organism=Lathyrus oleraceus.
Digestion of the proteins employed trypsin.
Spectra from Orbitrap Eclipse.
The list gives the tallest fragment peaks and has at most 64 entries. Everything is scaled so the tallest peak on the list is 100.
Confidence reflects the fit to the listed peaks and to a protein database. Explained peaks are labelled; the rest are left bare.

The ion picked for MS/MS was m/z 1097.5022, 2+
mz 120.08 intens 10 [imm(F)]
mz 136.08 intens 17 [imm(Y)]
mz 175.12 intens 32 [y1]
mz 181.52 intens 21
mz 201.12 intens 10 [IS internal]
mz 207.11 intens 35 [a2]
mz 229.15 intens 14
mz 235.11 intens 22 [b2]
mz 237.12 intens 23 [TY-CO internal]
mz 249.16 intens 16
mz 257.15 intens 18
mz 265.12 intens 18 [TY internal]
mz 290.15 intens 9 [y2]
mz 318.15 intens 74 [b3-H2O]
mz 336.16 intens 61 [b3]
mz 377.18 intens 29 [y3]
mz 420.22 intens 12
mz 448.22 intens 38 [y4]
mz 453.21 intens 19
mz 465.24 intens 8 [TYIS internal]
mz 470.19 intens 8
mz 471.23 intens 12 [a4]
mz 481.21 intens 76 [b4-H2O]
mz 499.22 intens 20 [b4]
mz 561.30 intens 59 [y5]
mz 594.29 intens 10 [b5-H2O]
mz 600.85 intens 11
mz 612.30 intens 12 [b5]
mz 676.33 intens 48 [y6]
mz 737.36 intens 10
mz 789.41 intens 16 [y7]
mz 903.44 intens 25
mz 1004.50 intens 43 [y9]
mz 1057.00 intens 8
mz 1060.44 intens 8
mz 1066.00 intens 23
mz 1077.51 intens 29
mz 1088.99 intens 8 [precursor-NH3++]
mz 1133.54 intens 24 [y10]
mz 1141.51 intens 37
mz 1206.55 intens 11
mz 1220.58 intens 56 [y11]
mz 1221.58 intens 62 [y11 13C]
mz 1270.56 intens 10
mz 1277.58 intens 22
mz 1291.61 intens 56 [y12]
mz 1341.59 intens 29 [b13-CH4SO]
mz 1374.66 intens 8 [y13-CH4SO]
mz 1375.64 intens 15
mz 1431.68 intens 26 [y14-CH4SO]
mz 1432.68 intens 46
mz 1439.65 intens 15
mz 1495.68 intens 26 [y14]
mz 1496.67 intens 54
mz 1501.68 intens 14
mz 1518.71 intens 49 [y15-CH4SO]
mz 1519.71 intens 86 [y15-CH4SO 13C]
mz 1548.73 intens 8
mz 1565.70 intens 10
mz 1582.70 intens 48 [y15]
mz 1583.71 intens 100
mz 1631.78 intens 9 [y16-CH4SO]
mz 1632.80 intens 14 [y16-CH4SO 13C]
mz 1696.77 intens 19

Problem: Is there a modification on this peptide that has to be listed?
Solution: Yes, the peptide bears oxidation on M8.

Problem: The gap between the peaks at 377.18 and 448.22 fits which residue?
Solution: That is a gap of 71.04, so it matches alanine (A) (residue mass 71.04).

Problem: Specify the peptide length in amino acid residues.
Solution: Length: 20 residues.

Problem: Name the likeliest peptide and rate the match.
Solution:
#1 SFTYISGM[Oxidation]ASETNIDLASDR 0.99

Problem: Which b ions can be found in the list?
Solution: b2, b3, b4 and b5.